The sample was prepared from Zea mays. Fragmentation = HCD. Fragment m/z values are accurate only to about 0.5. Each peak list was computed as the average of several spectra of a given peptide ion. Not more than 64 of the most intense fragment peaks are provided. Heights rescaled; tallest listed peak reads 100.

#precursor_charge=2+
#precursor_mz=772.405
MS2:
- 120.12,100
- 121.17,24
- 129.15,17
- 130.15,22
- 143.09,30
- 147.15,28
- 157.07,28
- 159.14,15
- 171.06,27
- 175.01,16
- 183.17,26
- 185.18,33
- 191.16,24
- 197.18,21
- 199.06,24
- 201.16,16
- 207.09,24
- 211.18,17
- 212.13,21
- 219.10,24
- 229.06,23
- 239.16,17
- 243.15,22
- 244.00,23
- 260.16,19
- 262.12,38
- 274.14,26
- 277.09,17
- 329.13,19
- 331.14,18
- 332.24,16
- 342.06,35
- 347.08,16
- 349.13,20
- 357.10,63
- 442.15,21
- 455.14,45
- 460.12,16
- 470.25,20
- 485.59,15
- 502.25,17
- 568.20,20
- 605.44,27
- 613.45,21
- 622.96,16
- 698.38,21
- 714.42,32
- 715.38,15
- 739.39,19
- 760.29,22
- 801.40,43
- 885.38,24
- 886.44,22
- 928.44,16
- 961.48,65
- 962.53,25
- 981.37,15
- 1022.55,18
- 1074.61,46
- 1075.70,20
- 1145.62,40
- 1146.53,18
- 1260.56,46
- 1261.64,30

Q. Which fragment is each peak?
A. y1-H2O = 129.15 | y1-NH3 = 130.15 | a2 = 143.09 | y1 = 147.15 | b2 = 171.06 | y2-NH3 = 243.15 | y2 = 260.16 | b5 = 470.25 | y4 = 502.25 | y6 = 714.42 | y6 isotope = 715.38 | y7 = 801.40 | y8 = 961.48 | y8 isotope = 962.53 | y9 = 1074.61 | y9 isotope = 1075.70 | y10 = 1145.62 | y10 isotope = 1146.53 | y11 = 1260.56 | y11 isotope = 1261.64

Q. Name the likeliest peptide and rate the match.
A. GLIDALC[Carbamidomethyl]SPDELIK
Estimated confidence: 99%